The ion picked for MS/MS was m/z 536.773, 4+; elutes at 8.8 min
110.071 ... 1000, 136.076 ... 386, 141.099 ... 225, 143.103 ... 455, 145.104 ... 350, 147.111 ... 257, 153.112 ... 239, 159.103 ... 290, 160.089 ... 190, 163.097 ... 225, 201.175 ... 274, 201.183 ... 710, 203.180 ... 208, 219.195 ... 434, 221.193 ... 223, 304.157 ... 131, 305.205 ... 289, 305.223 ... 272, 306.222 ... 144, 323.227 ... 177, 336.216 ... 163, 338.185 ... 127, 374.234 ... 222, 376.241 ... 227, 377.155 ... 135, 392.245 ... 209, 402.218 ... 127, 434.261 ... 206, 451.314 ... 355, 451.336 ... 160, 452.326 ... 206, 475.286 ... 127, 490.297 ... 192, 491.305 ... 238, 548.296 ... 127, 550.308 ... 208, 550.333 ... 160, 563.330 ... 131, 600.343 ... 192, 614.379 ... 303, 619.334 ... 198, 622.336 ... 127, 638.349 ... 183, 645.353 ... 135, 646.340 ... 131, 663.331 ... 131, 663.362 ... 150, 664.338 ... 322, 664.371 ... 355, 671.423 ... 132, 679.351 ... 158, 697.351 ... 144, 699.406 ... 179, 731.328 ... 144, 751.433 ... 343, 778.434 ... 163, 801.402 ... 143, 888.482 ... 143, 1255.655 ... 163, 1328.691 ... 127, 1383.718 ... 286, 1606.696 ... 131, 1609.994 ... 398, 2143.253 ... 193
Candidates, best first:
1. (+304.21)-STGNPGAGFYHHYK(+304.21) | near certain, 99%
Modifications: an iTRAQ 8-plex tag on the N-terminus and an iTRAQ 8-plex tag on K14; Elemental formula: C84[13C]14H142N26[15N]2O26; Calculated mass: 2143.1060 Da; Bonds covered: 8 of 13; Observed mass: 2143.063 Da; Residues the ladder does not order: T2-G3, N4-P5, G6-A7, G8-Y10
Fragment ions: immonium H = 110.071, immonium Y = 136.076, b1+ = 392.245, y1+ = 451.314, b2-H2O+ = 475.286, b3+ = 550.308, y2+ = 614.379, b4-H2O+ = 646.340, b11++ = 697.351, y3+ = 751.433, b6-NH3+ = 801.402, y4+ = 888.482, y7+ = 1255.655, y9+ = 1383.718

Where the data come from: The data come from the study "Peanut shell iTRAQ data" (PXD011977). Taxonomy: Arachis hypogaea. Recorded for this sample: run type: fraction series; material: shell; extract: high-pH reversed-phase peptide fraction; itraq channels: mixed treatment conditions. Proteins were digested with trypsin. Data were collected on TripleTOF 5600.